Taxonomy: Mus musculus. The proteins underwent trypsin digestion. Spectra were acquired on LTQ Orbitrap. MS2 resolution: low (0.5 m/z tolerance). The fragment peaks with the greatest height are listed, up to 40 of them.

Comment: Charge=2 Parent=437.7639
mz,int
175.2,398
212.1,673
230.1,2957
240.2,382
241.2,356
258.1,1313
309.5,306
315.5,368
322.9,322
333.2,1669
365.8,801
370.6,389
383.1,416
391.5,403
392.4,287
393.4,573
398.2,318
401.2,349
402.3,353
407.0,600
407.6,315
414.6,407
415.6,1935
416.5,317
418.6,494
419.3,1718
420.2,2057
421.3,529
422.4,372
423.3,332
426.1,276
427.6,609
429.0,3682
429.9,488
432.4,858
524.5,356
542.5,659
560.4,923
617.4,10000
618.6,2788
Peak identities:
* 175.2 = y1+
* 230.1 = a2+
* 240.2 = b2-H2O+
* 258.1 = b2+
* 333.2 = y3+
* 365.8 = y7++
* 429.0 = precursor-H2O++
* 432.4 = y4+
* 524.5 = b5-H2O+
* 560.4 = y5+
* 617.4 = y6+
* 618.6 = y6+ M+1
Putative peptide: [Carbamidomethyl]-SLGKVGTR (fairly high)
Modifications: carbamidomethylation on the N-terminus | Calculated monoisotopic mass: 873.5032 Da | Error: +11.5 ppm | Cleavages seen: 6 of 7 | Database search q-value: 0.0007 | Neutral mass: 873.513 Da | Stretches of unproven order: G6-T7